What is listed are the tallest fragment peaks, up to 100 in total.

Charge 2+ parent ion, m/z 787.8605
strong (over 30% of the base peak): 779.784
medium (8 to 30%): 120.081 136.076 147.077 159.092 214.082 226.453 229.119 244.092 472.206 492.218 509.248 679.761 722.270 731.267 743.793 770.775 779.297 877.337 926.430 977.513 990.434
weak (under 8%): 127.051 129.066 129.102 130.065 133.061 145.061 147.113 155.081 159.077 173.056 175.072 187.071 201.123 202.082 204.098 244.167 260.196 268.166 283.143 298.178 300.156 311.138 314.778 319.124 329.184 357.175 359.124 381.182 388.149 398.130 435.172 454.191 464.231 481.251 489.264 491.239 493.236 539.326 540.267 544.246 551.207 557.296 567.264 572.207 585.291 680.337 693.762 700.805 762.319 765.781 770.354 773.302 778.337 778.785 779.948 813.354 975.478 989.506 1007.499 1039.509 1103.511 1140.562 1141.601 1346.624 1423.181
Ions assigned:
129.102,y1-H2O
136.076,Y immonium
147.113,y1
201.123,a2
229.119,b2
300.156,b3
329.184,a4
357.175,b4
381.182,y3
454.191,b5-H2O
472.206,b5
544.246,y4
557.296,a6
585.291,b6
762.319,y6
877.337,y7
926.430,y8-CH4SO
990.434,y8
1039.509,y9-CH4SO
1103.511,y9
Interpretation: LDAGDIIDSMYM[+15.9949]SK, 0.99
Mods: oxidation on M12
Calculated mass: 1573.7004 Da
Precursor mass error: +3.8 ppm
Bonds covered: 10 of 13
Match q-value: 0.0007
Residues whose order the peaks leave open: L1-D2, S9-M10, M12-S13

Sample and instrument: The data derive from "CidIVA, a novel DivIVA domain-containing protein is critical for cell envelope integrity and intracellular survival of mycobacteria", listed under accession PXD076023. Sample details: organism: Mycobacterium smegmatis; material: cell lysate immunoprecipitate; treatment: anti-FLAG pull-down; time: 12 h growth. enzyme=trypsin. The instrument in this experiment was orbitrap; ions were fragmented by HCD.